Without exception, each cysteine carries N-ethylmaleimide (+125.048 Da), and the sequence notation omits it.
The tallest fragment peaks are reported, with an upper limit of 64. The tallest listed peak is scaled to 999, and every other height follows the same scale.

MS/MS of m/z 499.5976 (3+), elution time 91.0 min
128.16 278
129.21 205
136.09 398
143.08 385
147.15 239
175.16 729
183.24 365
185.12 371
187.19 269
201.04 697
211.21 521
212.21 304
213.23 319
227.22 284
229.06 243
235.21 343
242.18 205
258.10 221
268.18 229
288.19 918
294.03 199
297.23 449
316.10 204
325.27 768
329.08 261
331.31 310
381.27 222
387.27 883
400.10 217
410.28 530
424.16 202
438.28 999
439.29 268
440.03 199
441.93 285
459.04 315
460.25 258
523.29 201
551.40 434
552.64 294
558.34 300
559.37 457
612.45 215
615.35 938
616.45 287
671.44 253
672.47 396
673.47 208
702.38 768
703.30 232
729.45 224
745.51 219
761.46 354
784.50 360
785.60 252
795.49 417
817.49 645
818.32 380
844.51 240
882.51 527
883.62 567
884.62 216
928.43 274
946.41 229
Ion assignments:
y1 +R	175.16
y2 +L	288.19
y3 +V	387.27
y4 +C	615.35
y5 +S	702.38
y6 +D	817.49
y7 +E	946.41
b2 +IP	211.21
b3 +G	268.18
b4 +G	325.27
b5 +I	438.28
b6 +I	551.40
b8 +ED	795.49
b9 +S	882.51
b9^2+	441.93
y7-H2O	928.43
a2	183.24
b5 isotope	439.29
y4 isotope	616.45
y5 isotope	703.30
y6 isotope	818.32
Top candidate: IPGGIIEDSCVLR (99%)
Chemical formula: C65H109N17O21S
Calculated mass: 1495.7705 Da
Error: +0.3 ppm
Intensity explained: 46%
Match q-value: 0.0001
Precursor neutral mass: 1495.771 Da

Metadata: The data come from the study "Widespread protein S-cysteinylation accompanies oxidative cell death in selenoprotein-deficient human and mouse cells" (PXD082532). Species listed for the study: Homo sapiens and Mus musculus. Experimental condition: extract: in-gel tryptic digest. The proteins were cleaved with trypsin. Acquisition: HCD on Orbitrap Fusion Lumos. MS2 resolution: low (0.5 m/z tolerance).